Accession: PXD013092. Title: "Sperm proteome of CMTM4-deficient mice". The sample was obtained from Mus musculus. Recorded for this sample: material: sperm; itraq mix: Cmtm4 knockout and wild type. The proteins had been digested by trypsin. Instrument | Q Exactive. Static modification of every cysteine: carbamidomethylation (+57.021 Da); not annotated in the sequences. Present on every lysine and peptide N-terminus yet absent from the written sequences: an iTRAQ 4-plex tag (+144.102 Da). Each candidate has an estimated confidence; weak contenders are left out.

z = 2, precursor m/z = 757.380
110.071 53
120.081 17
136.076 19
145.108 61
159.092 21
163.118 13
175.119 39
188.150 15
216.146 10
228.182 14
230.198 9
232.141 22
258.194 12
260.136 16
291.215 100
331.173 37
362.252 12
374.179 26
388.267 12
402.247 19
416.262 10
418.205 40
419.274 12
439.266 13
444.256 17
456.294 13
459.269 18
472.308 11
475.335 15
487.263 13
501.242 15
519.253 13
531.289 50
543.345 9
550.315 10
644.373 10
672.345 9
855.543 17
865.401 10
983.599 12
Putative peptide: SADTLW[Dioxidation]NMQK, probability 0.85; alternatively anything else, probability 0.15
Chemical formula: C59[13C]6H104N16[15N]2O21S | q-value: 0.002 | Protein match: L-lactate dehydrogenase C chain (Ldhc, P00342) | Location: 319-328 | Species: Mus musculus | Residues whose order the peaks leave open: A2-D3, L5-N7
What each peak is:
ion	m/z
y1	291.215
tag ion	145.108
b3	418.205
b1	232.141
immonium W	159.092
y2-NH3	402.247
b4-H2O	501.242
b4	519.253
y2	419.274
y3	550.315
y5-NH3	865.401